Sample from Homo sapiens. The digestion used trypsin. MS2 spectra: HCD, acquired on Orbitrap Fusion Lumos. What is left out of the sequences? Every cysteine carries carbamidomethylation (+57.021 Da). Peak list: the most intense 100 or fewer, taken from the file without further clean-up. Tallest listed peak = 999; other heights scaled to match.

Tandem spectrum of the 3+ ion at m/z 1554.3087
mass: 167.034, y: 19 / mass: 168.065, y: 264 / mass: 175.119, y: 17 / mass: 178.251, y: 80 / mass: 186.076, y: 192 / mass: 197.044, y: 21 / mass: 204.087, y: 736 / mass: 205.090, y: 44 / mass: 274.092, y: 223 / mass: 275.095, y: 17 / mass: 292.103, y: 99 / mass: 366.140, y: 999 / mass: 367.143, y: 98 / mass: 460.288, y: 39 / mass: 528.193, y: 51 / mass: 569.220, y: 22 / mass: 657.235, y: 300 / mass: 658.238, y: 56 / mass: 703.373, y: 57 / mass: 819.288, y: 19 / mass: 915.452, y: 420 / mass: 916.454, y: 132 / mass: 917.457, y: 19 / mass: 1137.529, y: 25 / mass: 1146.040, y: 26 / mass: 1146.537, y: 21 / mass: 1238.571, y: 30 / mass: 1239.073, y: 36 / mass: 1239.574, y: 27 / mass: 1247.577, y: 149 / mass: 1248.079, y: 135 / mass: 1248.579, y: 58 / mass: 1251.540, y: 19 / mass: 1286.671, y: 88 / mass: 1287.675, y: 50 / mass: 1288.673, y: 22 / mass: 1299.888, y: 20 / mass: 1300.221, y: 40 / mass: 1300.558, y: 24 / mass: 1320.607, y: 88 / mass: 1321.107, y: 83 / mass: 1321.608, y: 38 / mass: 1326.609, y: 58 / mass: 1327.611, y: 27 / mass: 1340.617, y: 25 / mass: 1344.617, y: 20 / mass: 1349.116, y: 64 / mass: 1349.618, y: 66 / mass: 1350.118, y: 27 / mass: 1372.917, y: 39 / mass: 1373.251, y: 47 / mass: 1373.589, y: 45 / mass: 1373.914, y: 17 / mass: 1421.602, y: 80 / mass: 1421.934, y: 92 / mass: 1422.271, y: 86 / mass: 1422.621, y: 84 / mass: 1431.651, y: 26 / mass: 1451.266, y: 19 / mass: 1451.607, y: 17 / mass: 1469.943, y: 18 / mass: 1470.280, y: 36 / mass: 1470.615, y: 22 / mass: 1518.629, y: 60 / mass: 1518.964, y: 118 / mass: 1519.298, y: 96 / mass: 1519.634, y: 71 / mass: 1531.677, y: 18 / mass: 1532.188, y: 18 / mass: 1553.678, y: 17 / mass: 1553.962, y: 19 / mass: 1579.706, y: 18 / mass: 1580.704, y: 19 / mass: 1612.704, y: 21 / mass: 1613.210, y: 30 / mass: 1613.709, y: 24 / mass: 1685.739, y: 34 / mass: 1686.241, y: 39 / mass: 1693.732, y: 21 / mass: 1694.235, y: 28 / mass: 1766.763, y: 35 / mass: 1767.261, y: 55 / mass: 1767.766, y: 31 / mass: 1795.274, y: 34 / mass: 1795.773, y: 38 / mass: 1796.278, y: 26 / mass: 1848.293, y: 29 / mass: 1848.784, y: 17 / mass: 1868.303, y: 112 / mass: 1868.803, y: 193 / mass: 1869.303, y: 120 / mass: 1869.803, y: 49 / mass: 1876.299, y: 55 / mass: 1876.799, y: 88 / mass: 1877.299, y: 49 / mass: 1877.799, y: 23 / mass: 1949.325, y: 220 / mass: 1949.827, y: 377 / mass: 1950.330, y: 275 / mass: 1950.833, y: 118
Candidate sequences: no reliable match
Measured neutral mass: 4659.904 Da